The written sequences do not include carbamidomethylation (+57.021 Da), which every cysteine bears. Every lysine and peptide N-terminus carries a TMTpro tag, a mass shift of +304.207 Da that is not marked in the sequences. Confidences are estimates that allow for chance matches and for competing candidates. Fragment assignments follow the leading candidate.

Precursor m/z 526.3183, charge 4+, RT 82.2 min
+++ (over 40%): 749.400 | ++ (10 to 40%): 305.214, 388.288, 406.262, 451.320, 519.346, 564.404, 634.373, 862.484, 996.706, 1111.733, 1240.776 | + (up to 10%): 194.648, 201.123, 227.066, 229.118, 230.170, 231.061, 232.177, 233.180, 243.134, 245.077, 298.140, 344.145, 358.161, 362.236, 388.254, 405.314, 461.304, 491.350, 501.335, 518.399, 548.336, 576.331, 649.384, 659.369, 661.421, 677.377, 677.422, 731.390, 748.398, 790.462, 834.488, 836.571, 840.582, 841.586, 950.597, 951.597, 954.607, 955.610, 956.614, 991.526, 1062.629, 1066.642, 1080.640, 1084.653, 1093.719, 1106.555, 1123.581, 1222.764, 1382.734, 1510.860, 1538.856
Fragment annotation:
- 201.123: int(ID-CO)
- 227.066: int(ED-H2O)
- 229.118: int(ID)
- 231.061: int(DD)
- 243.134: int(LE)
- 245.077: int(ED)
- 305.214: cleaved tag
- 344.145: int(IDD)
- 358.161: int(DLE)
- 406.262: b(1)
- 451.320: y(1)
- 491.350: a(2)
- 501.335: b(2)-H2O
- 519.346: b(2)
- 548.336: int(DK)
- 564.404: y(2)
- 634.373: b(3)
- 659.369: int(EDK-H2O)
- 661.421: int(DKL)
- 677.377: int(EDK)
- 731.390: b(4)-H2O
- 749.400: b(4)
- 790.462: int(LEDK)
- 834.488: a(5)
- 862.484: b(5)
- 991.526: b(6)
- 996.706: y(3)
- 1093.719: y(4)-H2O
- 1106.555: b(7)
- 1111.733: y(4)
- 1222.764: y(5)-H2O
- 1240.776: y(5)
- 1510.860: a(8)
- 1538.856: b(8)
What it could be:
1) TIDDLEDKLK | almost certain
Modifications: only the fixed ones
Molecular formula: C75[13C]21H163N15[15N]6O29
Precursor error: -0.5 ppm
Matched intensity: 80%
Bond coverage: 9 of 9
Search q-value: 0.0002
Measured neutral mass: 2101.244 Da
Order not shown by the fragments: none

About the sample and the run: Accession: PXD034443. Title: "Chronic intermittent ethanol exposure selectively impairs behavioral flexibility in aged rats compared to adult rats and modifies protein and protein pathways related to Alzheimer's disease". Species: Rattus norvegicus. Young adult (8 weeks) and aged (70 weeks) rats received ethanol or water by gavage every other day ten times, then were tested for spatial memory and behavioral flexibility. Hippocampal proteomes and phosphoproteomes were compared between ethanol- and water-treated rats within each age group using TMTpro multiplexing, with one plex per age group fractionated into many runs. Sample details: material: hippocampus; time: young adult (8 weeks old at start); tmt mix: ethanol gavage and water gavage rats; fraction: 1. The proteins had been digested by trypsin. Acquisition was done on Q Exactive HF.